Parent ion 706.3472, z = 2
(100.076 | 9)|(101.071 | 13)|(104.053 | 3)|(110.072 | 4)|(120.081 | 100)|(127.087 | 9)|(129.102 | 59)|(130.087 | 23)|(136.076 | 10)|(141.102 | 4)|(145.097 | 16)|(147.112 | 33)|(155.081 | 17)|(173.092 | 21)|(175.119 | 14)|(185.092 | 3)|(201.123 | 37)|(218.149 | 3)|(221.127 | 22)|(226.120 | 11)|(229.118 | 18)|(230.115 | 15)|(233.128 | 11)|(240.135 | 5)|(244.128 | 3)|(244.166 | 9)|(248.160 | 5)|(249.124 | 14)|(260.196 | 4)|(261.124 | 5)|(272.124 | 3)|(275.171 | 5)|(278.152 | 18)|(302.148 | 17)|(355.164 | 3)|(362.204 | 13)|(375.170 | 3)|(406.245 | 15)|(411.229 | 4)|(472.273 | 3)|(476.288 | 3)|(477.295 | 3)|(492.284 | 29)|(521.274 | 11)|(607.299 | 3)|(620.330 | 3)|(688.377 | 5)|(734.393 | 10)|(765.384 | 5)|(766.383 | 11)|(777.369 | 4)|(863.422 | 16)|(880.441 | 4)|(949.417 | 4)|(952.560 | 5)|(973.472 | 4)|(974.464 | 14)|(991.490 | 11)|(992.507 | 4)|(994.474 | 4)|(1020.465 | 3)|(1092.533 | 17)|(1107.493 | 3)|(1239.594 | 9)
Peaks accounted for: 147.112 (y1 +K), 278.152 (y2 +M), 406.245 (y3 +K), 521.274 (y4 +D), 734.393 (y6 +NV), 863.422 (y7 +E), 991.490 (y8 +Q), 1092.533 (y9 +T), 1239.594 (y10 +F), 173.092 (b2 +AT), 129.102 (y1-H2O), 130.087 (y1-NH3), 261.124 (y2-NH3), 973.472 (y8-H2O), 974.464 (y8-NH3), 155.081 (b2-H2O), 302.148 (b3-H2O), 145.097 (a2), 221.127 (int. TF-CO), 244.128 (int. DK), 249.124 (int. TF), 375.170 (int. DKM), 101.071 (Q immonium), 104.053 (M immonium), 120.081 (F immonium)
Hits:
- ATFTQENVDKMK (99%)
Molecular formula: C60H98N16O21S; Calculated mass: 1410.6813 Da; Error: -1.0 ppm; Intensity explained: 62%; Bond coverage: 9 of 11; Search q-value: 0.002

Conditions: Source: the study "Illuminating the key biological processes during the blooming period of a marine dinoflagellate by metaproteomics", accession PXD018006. The sample was obtained from Prorocentrum donghaiense. Sample conditions: material: cells (field phytoplankton); setting: coastal sea, dinoflagellate bloom area; extract: tryptic peptides, high-pH reversed-phase fraction. Digested with trypsin. Note that the data were acquired on Q Exactive HF with HCD fragmentation.